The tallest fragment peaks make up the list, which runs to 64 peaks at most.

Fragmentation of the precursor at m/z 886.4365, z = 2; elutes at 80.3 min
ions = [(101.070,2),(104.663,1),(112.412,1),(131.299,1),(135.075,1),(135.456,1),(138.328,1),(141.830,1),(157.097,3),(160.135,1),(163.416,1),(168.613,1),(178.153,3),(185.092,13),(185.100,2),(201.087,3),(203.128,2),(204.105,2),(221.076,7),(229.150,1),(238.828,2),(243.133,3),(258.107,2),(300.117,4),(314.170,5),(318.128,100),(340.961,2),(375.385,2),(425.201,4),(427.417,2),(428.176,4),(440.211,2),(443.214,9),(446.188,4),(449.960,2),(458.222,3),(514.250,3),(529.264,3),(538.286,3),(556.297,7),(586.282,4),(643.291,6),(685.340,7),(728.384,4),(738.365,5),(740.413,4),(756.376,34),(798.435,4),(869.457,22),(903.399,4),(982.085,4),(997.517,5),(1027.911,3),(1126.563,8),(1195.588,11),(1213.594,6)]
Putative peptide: ELAEIEAIQESLQPSD
How sure: 99%
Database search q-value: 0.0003 | From protein: Insulin-like growth factor-binding protein 4 (IGFBP4, Q05716) | Taxon: Bos taurus | Order not shown by the fragments: E1-L2, S15-D16
Assignments:
101.070,imm Q
157.097,internal PS-CO
185.092,internal PS
201.087,internal AE
221.076,y2
243.133,b2
258.107,internal QE
300.117,y3-H2O
314.170,b3
318.128,y3
425.201,b4-H2O
428.176,y4-H2O
443.214,b4
446.188,y4
458.222,internal IQES
538.286,b5-H2O
556.297,b5
685.340,b6
728.384,a7
738.365,b7-H2O
756.376,b7
869.457,b8
903.399,y8
997.517,b9
1126.563,b10
1195.588,b11-H2O
1213.594,b11

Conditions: Sampled organism(s): Bos taurus. Enzyme: none (no digestion step).